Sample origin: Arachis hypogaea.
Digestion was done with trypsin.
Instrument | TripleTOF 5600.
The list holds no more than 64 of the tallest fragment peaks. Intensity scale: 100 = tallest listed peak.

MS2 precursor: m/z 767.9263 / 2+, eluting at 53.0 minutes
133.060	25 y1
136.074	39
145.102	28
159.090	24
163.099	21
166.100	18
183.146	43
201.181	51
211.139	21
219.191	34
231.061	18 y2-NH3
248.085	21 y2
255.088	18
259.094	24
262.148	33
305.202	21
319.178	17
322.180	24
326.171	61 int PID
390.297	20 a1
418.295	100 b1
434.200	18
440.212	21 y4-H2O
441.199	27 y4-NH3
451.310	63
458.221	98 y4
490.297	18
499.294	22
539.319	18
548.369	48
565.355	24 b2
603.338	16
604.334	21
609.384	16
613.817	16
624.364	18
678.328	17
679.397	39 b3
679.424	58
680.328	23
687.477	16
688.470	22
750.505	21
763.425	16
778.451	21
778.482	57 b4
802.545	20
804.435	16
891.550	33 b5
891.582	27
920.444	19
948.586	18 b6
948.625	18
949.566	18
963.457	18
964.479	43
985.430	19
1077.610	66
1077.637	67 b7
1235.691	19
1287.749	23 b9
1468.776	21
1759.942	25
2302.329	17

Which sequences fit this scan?
(+304.21)-IFNVLGEPIDN
Est. probability: 99%